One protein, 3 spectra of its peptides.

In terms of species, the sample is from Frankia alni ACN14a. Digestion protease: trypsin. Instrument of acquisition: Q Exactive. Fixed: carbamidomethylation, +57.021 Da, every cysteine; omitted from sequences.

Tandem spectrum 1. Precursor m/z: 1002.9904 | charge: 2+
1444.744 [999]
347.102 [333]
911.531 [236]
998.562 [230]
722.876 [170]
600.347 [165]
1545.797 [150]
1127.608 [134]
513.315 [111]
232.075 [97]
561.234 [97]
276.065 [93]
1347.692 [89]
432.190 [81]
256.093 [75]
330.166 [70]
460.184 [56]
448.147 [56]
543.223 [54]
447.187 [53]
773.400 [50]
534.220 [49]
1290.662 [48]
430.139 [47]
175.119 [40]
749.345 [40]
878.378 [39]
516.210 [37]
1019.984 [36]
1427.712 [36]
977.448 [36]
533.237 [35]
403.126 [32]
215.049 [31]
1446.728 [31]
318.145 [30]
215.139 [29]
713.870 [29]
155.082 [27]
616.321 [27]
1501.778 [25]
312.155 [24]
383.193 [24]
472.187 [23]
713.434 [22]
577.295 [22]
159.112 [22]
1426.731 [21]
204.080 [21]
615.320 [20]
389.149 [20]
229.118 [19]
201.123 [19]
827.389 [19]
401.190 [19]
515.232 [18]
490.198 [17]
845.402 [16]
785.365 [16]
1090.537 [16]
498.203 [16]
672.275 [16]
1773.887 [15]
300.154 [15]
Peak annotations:
175.119,y1+
513.315,y4+
600.347,y5+
713.434,y6+
911.531,y8+
998.562,y9+
1127.608,y10+
1290.662,y11+
1347.692,y12+
1444.744,y13+
722.876,y13++
1545.797,y14+
773.400,y14++
232.075,b2+
347.102,b3+
460.184,b4+
561.234,b5+
878.378,b8+
1426.731,y13-H2O+
1427.712,y13-NH3+
713.870,y13-H2O++
543.223,b5-H2O+
204.080,a2+
432.190,a4+
533.237,a5+
155.082,int PG
201.123,int IS
215.139,int IT
229.118,int DI
276.065,int CD
312.155,int DIT-H2O
318.145,int PGY
330.166,int DIT
389.149,int CDI
447.187,int PGYE
490.198,int CDIT
534.220,int PGYES
Proposed peptide: ACDITPGYESPTISPLQR, 0.99
Likely also present: LADCQYTDPERCELYIVEGDSAGGSAK [z=3] - b3+ 300.154, y7+ 577.295, y9+ 749.345, y11+ 977.448, y12+ 1090.537

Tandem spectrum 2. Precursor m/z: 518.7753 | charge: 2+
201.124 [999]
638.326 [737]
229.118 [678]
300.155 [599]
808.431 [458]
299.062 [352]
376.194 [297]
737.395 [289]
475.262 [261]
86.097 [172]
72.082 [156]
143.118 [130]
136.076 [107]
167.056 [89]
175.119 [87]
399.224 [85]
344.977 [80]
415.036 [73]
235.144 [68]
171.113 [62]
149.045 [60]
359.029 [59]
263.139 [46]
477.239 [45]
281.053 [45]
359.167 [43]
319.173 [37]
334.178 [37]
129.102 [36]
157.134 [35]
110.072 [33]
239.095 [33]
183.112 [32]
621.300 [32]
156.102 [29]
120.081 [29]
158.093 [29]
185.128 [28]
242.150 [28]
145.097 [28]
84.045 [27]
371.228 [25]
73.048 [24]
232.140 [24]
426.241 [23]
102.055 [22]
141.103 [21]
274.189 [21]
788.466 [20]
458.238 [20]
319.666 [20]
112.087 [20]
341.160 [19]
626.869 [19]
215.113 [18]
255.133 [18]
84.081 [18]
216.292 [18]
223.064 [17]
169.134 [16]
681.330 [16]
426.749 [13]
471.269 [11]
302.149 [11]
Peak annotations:
175.119,y1+
232.140,y2+
319.173,y3+
376.194,y4+
475.262,y5+
638.326,y6+
319.666,y6++
737.395,y7+
808.431,y8+
229.118,b2+
300.155,b3+
399.224,b4+
158.093,y1-NH3+
215.113,y2-NH3+
302.149,y3-NH3+
359.167,y4-NH3+
458.238,y5-NH3+
621.300,y6-NH3+
201.124,a2+
371.228,a4+
143.118,int AV-CO
157.134,int IA-CO
171.113,int AV
185.128,int IA
235.144,int VY-CO
263.139,int VY
334.178,int AVY
72.082,Imm-V
86.097,Imm-L/I
112.087,Imm-R-NH3
136.076,Imm-Y
Proposed peptide: DIAVYVGSGR, 0.99

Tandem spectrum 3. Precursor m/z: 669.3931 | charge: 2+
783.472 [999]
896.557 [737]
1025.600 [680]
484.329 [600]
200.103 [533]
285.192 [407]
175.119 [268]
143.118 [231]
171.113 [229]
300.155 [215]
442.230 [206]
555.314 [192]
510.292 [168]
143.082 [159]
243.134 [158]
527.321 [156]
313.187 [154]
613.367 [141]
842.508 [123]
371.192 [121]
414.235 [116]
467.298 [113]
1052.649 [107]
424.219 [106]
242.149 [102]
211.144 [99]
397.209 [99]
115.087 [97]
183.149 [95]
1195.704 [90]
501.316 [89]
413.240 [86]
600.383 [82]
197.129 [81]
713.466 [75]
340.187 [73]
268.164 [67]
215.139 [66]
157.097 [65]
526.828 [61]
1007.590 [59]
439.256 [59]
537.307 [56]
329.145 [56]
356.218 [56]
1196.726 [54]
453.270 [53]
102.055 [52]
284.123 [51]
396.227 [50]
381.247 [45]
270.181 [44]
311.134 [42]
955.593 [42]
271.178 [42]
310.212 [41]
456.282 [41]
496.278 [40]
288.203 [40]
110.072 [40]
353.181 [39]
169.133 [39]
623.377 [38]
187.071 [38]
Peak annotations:
175.119,y1+
288.203,y2+
484.329,y4+
613.367,y5+
783.472,y7+
896.557,y8+
1025.600,y9+
1195.704,y11+
143.082,b2+
200.103,b3+
313.187,b4+
442.230,b5+
555.314,b6+
271.178,y2-NH3+
467.298,y4-NH3+
1007.590,y9-H2O+
424.219,b5-H2O+
537.307,b6-H2O+
115.087,a2+
285.192,a4+
414.235,a5+
527.321,a6+
143.118,int GL-CO
169.133,int PV-CO
171.113,int GL
187.071,int GE
197.129,int PV
215.139,int LE-CO
242.149,int AGL
243.134,int LE
284.123,int GEP
300.155,int GLE
310.212,int PVL
356.218,int LEL
371.192,int AGLE
397.209,int LGEP
413.240,int GLEL
439.256,int EPVL
102.055,Imm-E
Proposed peptide: AAGLELLGEPVLR, 0.99
Likely also present: VGEPLELVGIGVR [z=2] - b2+ 157.097, b5+ 496.278, y5+ 501.316, y6+ 600.383, y7+ 713.466, y8+ 842.508, y9+ 955.593, y10+ 1052.649

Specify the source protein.
ATP phosphoribosyltransferase (hisG, Q0RBH3).

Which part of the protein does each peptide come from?
DIAVYVGSGR (54-63), AAGLELLGEPVLR (167-179), ACDITPGYESPTISPLQR (227-244).

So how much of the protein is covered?
Of the 284 residues in the protein, the peptides cover 41, or 14%.